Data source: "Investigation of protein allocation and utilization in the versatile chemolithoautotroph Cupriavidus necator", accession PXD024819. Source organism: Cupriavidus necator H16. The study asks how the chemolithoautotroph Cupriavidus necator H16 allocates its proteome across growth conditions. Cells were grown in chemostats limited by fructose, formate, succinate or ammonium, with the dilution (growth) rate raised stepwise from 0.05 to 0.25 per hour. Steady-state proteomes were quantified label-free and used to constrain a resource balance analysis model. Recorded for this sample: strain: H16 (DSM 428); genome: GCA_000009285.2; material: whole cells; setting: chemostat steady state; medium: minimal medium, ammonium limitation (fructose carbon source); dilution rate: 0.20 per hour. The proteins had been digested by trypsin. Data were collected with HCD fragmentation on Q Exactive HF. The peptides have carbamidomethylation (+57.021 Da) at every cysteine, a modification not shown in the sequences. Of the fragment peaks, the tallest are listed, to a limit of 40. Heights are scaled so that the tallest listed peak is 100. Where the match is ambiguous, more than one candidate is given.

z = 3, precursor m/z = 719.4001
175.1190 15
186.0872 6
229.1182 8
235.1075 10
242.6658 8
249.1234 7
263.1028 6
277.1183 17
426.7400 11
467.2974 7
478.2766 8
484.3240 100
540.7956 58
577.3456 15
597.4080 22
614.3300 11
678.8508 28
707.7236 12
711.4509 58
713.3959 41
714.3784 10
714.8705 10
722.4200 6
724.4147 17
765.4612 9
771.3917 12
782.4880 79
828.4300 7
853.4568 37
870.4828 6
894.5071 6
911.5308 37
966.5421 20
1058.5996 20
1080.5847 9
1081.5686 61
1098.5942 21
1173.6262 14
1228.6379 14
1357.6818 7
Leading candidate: QPLRVFELDFEANLPIVR
Chance of being right: 0.99
Also possible: -
Mods: none
Matched intensity: 96%
Bond coverage: 9 of 17
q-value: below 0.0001
Measured neutral mass: 2155.178 Da
Residues whose order the peaks leave open: Q1-E7, P15-V17
What each peak is: y1 175.1190, y4 484.3240, y4^2 242.6658, y5 597.4080, y6 711.4509, y7 782.4880, y8 911.5308, y9 1058.5996, y10 1173.6262, b7 870.4828, b9 1098.5942, y4-NH3 467.2974, y7-NH3 765.4612, y8-NH3 894.5071, b4-NH3 478.2766, b5-NH3 577.3456, b6-NH3 724.4147, b7-NH3 853.4568, b7-H2O^2 426.7400, b8-NH3 966.5421, b9-H2O 1080.5847, b9-NH3 1081.5686, b9-H2O^2 540.7956, b10-NH3 1228.6379, b10-H2O^2 614.3300, b11-NH3 1357.6818, b11-H2O^2 678.8508, b13-H2O^2 771.3917, b14-NH3^2 828.4300, prec-H2O^3 713.3959, internal-AN 186.0872, internal-LD 229.1182, internal-DF-CO 235.1075, internal-FE-CO 249.1234, internal-DF 263.1028, internal-FE 277.1183